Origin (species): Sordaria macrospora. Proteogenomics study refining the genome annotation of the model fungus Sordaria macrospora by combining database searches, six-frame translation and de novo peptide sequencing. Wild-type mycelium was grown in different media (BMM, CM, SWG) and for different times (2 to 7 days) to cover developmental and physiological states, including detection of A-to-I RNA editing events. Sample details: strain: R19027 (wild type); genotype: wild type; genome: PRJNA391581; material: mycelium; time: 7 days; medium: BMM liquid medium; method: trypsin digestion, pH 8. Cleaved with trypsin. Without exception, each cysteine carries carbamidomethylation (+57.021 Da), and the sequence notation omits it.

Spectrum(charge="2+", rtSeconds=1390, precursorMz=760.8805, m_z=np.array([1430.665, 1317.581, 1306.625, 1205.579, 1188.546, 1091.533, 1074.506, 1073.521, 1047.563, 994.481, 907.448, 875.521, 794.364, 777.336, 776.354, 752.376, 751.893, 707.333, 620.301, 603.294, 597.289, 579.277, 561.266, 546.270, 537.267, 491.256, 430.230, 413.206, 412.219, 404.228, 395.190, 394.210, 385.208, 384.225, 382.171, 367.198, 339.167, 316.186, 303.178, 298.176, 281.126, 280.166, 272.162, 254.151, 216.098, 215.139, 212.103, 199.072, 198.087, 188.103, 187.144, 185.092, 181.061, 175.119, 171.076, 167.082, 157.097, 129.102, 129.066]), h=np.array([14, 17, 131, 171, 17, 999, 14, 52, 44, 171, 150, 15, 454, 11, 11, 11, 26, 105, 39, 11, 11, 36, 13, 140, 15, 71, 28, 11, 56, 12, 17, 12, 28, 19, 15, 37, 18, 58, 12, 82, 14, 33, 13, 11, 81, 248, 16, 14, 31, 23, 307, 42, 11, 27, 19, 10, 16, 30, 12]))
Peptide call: TLTNPSISSESTQR
Probability correct: 99%
Modified residues: none | Molecular formula: C61H105N19O26 | Calculated mass: 1519.7478 Da | Precursor error: -0.9 ppm | Bond coverage: 12 of 13 | Source protein: Glycoside hydrolase family 5 protein (SMACR_03672, A0A8S9A4M6) | Protein's organism: Sordaria macrospora | Observed mass: 1519.746 Da
Assignments:
* 1091.533 = y(10)
* 794.364 = y(7)
* 187.144 = a(2)
* 215.139 = b(2)
* 1205.579 = y(11)
* 994.481 = y(9)
* 907.448 = y(8)
* 546.270 = y(10)(2+)
* 1306.625 = y(12)
* 707.333 = y(6)
* 298.176 = b(3)-H2O
* 216.098 = internal TN
* 491.256 = y(4)
* 316.186 = b(3)
* 412.219 = b(4)-H2O
* 1073.521 = y(10)-H2O
* 185.092 = internal PS
* 620.301 = y(5)
* 198.087 = internal TN-H2O
* 430.230 = b(4)
* 385.208 = internal PSIS
* 175.119 = y(1)
* 188.103 = internal TN-CO
* 1188.546 = y(11)-NH3
* 212.103 = internal NP
* 157.097 = internal PS-CO
* 537.267 = y(10)-H2O(2+)
* 1074.506 = y(10)-NH3
* 404.228 = y(3)
* 303.178 = y(2)
* 413.206 = b(4)-NH3
* 776.354 = y(7)-H2O
* 597.289 = b(6)-NH3
* 777.336 = y(7)-NH3
* 603.294 = y(11)(2+)
* 167.082 = internal PS-H2O